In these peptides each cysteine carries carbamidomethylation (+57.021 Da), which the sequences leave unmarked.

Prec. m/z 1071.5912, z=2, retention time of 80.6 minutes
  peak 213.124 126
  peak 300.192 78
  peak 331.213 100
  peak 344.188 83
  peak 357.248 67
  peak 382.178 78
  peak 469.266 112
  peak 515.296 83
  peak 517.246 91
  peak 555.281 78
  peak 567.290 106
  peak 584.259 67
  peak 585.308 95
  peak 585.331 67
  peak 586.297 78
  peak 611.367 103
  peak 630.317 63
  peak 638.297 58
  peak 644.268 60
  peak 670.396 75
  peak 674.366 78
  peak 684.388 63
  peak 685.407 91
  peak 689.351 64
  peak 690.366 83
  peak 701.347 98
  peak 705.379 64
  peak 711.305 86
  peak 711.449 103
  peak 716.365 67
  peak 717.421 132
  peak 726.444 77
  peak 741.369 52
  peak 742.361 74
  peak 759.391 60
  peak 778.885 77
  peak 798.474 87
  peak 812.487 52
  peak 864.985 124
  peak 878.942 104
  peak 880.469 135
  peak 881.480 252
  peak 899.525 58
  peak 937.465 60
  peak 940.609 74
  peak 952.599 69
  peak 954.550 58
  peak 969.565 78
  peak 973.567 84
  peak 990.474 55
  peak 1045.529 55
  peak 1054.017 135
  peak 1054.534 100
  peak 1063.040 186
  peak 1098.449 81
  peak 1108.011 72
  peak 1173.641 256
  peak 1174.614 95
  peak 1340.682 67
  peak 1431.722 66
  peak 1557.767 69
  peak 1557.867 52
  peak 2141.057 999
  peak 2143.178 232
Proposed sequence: TGEILALVTAPSYDPGILVGR 0.60
Measured neutral mass: 2141.168 Da
Fragment ions:
mz,ion
331.213,y3
711.449,y7
1173.641,y11
1557.867,y15
585.331,b6
969.565,b10
1431.722,b14

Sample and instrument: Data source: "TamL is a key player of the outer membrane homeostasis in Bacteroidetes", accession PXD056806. Taxonomy: Flavobacterium johnsoniae. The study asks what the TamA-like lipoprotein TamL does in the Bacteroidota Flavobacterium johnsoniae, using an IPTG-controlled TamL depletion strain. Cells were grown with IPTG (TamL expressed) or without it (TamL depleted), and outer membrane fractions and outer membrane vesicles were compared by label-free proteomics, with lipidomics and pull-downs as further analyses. Experimental condition: medium: CYE medium. Peptides were produced with trypsin as the protease. Measurements were performed with timsTOF Pro as the instrument.